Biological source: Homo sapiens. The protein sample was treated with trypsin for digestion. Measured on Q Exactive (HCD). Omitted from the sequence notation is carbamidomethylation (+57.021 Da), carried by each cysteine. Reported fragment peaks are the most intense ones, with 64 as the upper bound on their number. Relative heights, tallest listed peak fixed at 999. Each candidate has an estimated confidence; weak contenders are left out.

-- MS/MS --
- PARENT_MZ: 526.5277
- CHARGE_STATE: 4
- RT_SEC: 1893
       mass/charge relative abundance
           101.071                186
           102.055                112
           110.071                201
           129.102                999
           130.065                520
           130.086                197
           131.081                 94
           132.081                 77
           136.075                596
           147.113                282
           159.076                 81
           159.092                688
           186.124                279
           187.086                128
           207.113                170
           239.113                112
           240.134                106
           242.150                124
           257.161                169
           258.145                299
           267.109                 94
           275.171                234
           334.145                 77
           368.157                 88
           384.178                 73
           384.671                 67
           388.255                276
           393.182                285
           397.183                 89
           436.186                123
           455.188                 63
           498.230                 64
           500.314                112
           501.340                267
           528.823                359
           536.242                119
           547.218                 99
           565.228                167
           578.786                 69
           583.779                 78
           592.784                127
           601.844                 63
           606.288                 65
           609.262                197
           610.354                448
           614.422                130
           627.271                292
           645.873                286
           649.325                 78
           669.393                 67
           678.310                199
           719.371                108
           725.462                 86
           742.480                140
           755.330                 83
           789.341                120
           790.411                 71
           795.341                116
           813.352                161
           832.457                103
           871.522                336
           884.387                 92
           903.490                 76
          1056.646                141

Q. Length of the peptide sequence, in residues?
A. Number of residues: 18.

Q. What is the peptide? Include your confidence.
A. ASTHETWAYGKEQILLQK (0.99)

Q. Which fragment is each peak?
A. 101.071: imm. Q, 102.055: imm. E, 110.071: imm. H, 129.102: y1-H2O, 130.086: y1-NH3, 131.081: a2, 136.075: imm. Y, 147.113: y1, 159.076: b2, 159.092: imm. W, 186.124: internal GK, 239.113: internal TH, 242.150: internal QI, 257.161: y2-H2O, 258.145: y2-NH3, 267.109: internal HE, 275.171: y2, 368.157: internal THE, 388.255: y3, 397.183: b4, 455.188: internal STHE, 500.314: y8++, 501.340: y4, 528.823: y9++, 601.844: y10-NH3++, 609.262: b6-H2O, 610.354: y10++, 614.422: y5, 627.271: b6, 645.873: y11++, 742.480: y6, 795.341: b7-H2O, 813.352: b7, 871.522: y7, 884.387: b8, 1056.646: y9

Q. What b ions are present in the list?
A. b2, b4, b6, b7 and b8.

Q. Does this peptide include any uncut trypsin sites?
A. The peptide has 1, after K11.

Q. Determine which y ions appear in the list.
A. y1, y2, y3, y4, y5, y6, y7, y8, y9, y10 and y11.

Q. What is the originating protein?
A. Alpha-actinin-2 (ACTN2, P35609), residues 410 to 427.